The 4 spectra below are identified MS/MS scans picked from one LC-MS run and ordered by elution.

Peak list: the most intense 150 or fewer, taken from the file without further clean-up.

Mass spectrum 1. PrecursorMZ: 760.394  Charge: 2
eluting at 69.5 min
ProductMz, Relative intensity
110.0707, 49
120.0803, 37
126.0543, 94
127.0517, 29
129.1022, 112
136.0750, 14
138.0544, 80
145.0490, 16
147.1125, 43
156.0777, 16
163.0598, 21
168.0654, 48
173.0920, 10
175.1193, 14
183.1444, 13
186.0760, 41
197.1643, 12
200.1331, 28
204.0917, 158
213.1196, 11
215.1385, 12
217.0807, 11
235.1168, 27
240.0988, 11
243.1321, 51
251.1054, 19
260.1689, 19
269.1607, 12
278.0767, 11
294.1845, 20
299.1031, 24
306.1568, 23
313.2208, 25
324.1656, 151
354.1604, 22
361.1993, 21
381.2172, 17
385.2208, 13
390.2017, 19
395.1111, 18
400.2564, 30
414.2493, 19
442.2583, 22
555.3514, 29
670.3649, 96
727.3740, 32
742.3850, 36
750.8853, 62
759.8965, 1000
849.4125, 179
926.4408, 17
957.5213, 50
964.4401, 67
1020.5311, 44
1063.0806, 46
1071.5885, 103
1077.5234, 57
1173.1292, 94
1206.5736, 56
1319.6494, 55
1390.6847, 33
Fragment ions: prec++ 759.8965; y7 849.4125; y1-H2O 129.1022; b6 670.3649; y8 964.4401; prec-H2O++ 750.8853; y9 1077.5234; y10 1206.5736; y11 1319.6494; y1 147.1125; imm. F 120.0803; y12 1390.6847; b5 555.3514; b3 313.2208; b4 442.2583; y2 294.1845; y3 381.2172
Rank 1: KALELDPNQESFK with an M+1 precursor, probability 0.99
Calculated monoisotopic mass: 1517.7726 Da
Cleavages seen: 9 of 12
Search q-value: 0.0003
Organism: Heligmosomoides polygyrus
Precursor neutral mass: 1518.773 Da (M+1 peak)

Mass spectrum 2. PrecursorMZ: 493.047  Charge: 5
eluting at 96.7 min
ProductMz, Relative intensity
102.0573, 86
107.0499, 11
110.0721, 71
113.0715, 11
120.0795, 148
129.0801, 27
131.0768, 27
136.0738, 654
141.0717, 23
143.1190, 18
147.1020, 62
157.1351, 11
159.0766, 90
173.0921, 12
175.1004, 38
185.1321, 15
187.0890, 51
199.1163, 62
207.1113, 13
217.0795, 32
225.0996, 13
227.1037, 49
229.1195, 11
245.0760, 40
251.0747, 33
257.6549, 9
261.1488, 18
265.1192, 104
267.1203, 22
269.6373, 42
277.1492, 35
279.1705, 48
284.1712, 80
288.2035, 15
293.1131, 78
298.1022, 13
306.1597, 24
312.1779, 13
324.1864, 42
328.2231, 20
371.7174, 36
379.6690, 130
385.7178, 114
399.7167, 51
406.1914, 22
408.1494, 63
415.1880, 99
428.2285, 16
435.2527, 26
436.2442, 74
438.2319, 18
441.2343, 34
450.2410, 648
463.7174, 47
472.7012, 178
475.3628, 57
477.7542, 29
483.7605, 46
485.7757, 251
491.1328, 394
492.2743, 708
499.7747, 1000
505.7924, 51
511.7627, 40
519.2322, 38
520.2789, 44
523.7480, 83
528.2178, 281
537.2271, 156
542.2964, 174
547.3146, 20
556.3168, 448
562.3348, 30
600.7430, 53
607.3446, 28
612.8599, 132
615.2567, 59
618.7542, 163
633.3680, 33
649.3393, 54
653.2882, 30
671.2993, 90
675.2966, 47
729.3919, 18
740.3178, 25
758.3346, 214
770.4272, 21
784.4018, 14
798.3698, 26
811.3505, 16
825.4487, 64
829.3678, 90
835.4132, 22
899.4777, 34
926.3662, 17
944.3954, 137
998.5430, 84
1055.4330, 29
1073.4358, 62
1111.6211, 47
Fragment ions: b9++ 499.7747; imm. Y 136.0738; b8++ 450.2410; b10++ 556.3168; y9-H2O++ 528.2178; y6 758.3346; y8++ 472.7012; y10++ 618.7542; y9++ 537.2271; y8 944.3954; b11++ 612.8599; y6++ 379.6690; b7++ 385.7178; YE-CO internal 265.1192; y7++ 415.1880; y7 829.3678; y5 671.2993; AS internal 159.0766; b9 998.5430; y2 284.1712; YE internal 293.1131; imm. H 110.0721; y9 1073.4358; y11++ 675.2966; b10 1111.6211; ED internal 245.0760; b8 899.4777; b8-H2O++ 441.2343; b6 633.3680; y5-H2O 653.2882; y9-H2O 1055.4330; y6-H2O 740.3178; b7 770.4272; b10-H2O++ 547.3146; y7-H2O 811.3505; y3++ 207.1113; EV internal 229.1195
Rank 1: TPAHLLHEVILYEDASEEEHK with an M+1 precursor, probability 0.99
Calculated monoisotopic mass: 2459.1969 Da
Cleavages seen: 13 of 20
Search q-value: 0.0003
Organism: Heligmosomoides polygyrus
Precursor neutral mass: 2460.199 Da (M+1 peak)

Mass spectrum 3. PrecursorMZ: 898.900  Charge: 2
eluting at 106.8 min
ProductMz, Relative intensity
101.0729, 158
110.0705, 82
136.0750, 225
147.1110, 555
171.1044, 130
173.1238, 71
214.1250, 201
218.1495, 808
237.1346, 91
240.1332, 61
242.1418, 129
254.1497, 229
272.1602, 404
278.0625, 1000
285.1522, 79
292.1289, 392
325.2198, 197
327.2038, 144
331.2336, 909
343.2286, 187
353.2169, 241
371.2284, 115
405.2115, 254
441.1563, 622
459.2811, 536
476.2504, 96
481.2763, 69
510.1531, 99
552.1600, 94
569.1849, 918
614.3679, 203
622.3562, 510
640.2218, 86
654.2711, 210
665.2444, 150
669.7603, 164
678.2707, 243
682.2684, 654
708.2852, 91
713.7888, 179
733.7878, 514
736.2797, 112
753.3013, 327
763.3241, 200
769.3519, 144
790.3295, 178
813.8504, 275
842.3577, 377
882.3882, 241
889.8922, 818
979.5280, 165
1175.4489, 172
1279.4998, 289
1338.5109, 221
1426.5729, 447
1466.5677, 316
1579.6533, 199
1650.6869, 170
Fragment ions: C[+45.9877]Q internal 278.0625; C[+45.9877]QYQ internal 569.1849; y3 331.2336; prec-H2O++ 889.8922; y2 218.1495; y1 147.1110; y5 622.3562; y11 1426.5729; b3 272.1602; QY internal 292.1289; y14++ 842.3577; b12 1466.5677; y10 1279.4998; y13++ 813.8504; YQL internal 405.2115; y7-NH3 882.3882; b4-H2O 353.2169; b3-H2O 254.1497; imm. Y 136.0750; b11 1338.5109; y12++ 763.3241; b13 1579.6533; y11++ 713.7888; b10 1175.4489; b14 1650.6869; b7 769.3519; b4 371.2284; YQLA internal 476.2504
Rank 1: LGTVFNDEC[+45.9877]QYQLAK with a sodium ion in place of a proton (+21.982 Da) (unlocalised), probability 0.90
Precursor neutral mass: 1795.785 Da

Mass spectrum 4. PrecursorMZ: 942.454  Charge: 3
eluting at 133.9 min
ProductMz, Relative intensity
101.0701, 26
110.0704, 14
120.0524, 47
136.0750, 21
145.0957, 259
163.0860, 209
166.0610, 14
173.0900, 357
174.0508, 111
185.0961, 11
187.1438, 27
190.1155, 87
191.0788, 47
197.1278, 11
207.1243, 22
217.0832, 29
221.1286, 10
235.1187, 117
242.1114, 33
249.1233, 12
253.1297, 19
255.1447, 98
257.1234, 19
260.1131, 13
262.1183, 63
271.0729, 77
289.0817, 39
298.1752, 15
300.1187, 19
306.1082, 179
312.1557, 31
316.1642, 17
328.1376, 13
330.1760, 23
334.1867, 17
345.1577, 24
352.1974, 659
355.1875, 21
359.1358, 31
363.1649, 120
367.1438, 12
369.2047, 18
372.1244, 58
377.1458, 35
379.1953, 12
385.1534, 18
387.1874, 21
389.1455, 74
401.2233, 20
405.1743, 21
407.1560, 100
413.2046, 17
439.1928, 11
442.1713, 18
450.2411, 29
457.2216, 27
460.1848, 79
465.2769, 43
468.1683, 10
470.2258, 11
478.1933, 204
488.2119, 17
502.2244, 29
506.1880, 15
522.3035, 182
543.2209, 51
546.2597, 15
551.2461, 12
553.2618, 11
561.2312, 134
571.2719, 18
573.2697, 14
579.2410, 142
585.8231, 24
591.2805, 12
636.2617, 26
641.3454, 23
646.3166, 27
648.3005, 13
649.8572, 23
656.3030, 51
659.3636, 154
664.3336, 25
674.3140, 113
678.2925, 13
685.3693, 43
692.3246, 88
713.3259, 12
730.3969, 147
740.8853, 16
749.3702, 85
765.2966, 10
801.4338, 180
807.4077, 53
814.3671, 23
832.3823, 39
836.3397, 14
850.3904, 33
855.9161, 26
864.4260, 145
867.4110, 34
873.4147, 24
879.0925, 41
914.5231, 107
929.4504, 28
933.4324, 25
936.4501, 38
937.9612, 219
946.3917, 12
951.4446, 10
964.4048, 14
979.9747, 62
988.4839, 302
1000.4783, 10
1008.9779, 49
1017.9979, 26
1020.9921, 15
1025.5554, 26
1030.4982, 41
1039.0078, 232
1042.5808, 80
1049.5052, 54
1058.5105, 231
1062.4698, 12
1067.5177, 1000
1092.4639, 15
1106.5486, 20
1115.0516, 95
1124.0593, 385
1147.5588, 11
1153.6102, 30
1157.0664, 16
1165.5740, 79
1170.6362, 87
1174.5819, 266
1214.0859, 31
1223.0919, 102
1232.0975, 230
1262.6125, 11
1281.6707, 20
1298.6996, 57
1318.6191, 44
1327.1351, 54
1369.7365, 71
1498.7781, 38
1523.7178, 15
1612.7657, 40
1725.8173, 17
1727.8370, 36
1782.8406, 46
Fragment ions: y20++ 1067.5177; y3 352.1974; y21++ 1124.0593; b2 173.0900; y18++ 988.4839; y22++ 1174.5819; a2 145.0957; y19++ 1039.0078; y20-H2O++ 1058.5105; y23++ 1232.0975; y17++ 937.9612; b4 478.1933; y5 522.3035; y8 801.4338; W[+3.9949]D internal 306.1082; y6 659.3636; y7 730.3969; y16++ 864.4260; b5 579.2410; b5-H2O 561.2312; b3 363.1649; PH internal 235.1187; b6-H2O 674.3140; y9 914.5231; y23-H2O++ 1223.0919; W[+3.9949]DT internal 407.1560; y2 255.1447; y21-H2O++ 1115.0516; b6 692.3246; y11 1170.6362; y10 1042.5808; b4-H2O 460.1848; y22-H2O++ 1165.5740; W[+3.9949]DT-H2O internal 389.1455; y13 1369.7365; AW[+3.9949] internal 262.1183; y18-NH3++ 979.9747; y12 1298.6996; y24++ 1327.1351; y15++ 807.4077; y24-NH3++ 1318.6191; y4 465.2769; y13++ 685.3693; y19-NH3++ 1030.4982; b8-H2O 832.3823; prec-H2O+++ 936.4501; y14 1498.7781; y16 1727.8370; AW[+3.9949]D internal 377.1458; b8 850.3904; y11-NH3 1153.6102; DT internal 217.0832; y17-NH3++ 929.4504; y10-NH3 1025.5554; imm. Q 101.0701; y16-NH3++ 855.9161; b9-H2O 933.4324; a6 664.3336; b3-H2O 345.1577; y11++ 585.8231; y12++ 649.8572; y12-NH3++ 641.3454; PH-CO internal 207.1243; DTLG internal 387.1874; y8++ 401.2233; y12-NH3 1281.6707; QQ internal 257.1234; y3-H2O 334.1867; y14-H2O++ 740.8853; FNDE internal 506.1880; imm. H 110.0704; TF internal 249.1233; a5 551.2461; TF-CO internal 221.1286; b9 951.4446
Rank 1: TAW[+3.9949]DTLGTTFNDEAQQQLAAHGLPHV, probability 0.90
Calculated monoisotopic mass: 2824.3416 Da
Cleavages seen: 23 of 25
Precursor neutral mass: 2824.340 Da

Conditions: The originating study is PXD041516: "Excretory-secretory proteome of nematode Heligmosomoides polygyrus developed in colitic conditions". Sample: Heligmosomoides polygyrus bakeri. Experimental condition: material: excretory-secretory products; time: L4 stage (6 days post infection). Protease: trypsin. Recorded on LTQ Orbitrap Elite.